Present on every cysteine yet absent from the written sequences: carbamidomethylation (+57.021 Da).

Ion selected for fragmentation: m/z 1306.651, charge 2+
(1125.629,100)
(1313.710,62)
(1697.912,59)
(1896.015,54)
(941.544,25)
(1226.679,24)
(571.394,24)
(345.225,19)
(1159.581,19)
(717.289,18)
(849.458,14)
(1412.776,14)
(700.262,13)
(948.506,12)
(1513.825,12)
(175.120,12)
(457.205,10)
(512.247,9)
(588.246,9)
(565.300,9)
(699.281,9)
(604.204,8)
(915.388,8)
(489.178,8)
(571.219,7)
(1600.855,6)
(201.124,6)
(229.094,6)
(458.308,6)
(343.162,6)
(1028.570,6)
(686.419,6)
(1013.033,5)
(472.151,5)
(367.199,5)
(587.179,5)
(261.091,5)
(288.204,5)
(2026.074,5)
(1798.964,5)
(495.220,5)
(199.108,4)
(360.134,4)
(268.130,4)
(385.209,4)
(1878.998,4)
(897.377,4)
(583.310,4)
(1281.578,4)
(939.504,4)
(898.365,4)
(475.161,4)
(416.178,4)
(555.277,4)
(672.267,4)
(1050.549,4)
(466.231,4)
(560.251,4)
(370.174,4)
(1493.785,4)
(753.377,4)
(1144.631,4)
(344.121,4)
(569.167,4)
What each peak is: 175.120 [y1]; 199.108 [internal PT]; 201.124 [a2]; 229.094 [internal NGG]; 261.091 [internal ME]; 288.204 [y2]; 343.162 [b3]; 345.225 [y3]; 360.134 [internal NGGM]; 385.209 [internal PSTV]; 457.205 [b5]; 458.308 [y4]; 560.251 [a6]; 571.219 [b6-NH3]; 571.394 [y5]; 583.310 [internal PTPSTV]; 588.246 [b6]; 686.419 [y6]; 699.281 [b7-H2O]; 700.262 [b7-NH3]; 717.289 [b7]; 849.458 [y17²⁺]; 897.377 [b9-H2O]; 898.365 [b9-NH3]; 915.388 [b9]; 939.504 [y19-H2O²⁺]; 941.544 [y9]; 948.506 [y19²⁺]; 1013.033 [y20²⁺]; 1028.570 [y10]; 1125.629 [y11]; 1226.679 [y12]; 1281.578 [b13-H2O]; 1313.710 [y13]; 1412.776 [y14]; 1513.825 [y15]; 1600.855 [y16]; 1697.912 [y17]; 1798.964 [y18]; 1878.998 [y19-NH3]; 1896.015 [y19]
Peptide: DINGGMEPTPSTVSTPSPSADLLGLR - 0.99
Monoisotopic mass: 2611.2799 Da | Share of listed intensity explained: 83% | Cleavages seen: 20 of 25 | Protein: AP-2 complex subunit alpha-1 (AP2A1, O95782) | Position in protein: 639-664

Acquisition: This one is from Homo sapiens. Sample details: material: bladder tissue; method: LC-MS/MS, Q Exactive HF. Fragmented by HCD.